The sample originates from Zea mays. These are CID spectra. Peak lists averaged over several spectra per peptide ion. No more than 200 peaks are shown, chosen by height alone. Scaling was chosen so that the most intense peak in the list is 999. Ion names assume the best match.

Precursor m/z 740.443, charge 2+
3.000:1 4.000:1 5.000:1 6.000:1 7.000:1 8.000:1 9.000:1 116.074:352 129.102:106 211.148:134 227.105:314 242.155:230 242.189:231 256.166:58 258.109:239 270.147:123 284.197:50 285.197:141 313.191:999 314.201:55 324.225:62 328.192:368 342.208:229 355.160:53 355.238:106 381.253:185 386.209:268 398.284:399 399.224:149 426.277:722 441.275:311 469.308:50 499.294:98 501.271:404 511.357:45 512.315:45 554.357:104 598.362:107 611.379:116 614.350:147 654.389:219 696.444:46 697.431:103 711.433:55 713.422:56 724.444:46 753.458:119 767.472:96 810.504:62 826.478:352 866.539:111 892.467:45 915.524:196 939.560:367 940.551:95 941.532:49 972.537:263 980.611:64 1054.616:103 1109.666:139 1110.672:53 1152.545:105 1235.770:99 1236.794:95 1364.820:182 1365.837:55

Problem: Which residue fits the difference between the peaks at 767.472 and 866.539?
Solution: Between the peaks lies a gap of 99.067, matching valine (V), for which the residue mass is 99.068.

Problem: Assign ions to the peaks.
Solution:
y(1): 116.074
y(4): 501.271
y(5): 614.350
y(6): 713.422
y(8): 941.532
y(9): 1054.616
b(3): 256.166
b(4): 313.191
b(5): 426.277
b(7): 654.389
b(8): 767.472
b(9): 866.539
b(11)²⁺: 554.357
b(12): 1235.770
b(13): 1364.820
y(2)-H2O: 227.105
y(3)-H2O: 355.160
a(4): 285.197
a(5): 398.284
int AIG: 242.155
int LK: 242.189
int QE: 258.109
int IGI: 284.197
int DIV: 328.192
int IID: 342.208
int AIGI: 355.238
int KQE: 386.209
int GIID: 399.224
int IDIV: 441.275
int VLKQ: 469.308
int LKQE: 499.294
b(13) M+1: 1365.837

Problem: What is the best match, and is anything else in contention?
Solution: AAIGIIDIVLKQEP
Probability: 0.99

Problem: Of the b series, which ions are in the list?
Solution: b3, b4, b5, b7, b8, b9, b11, b12 and b13.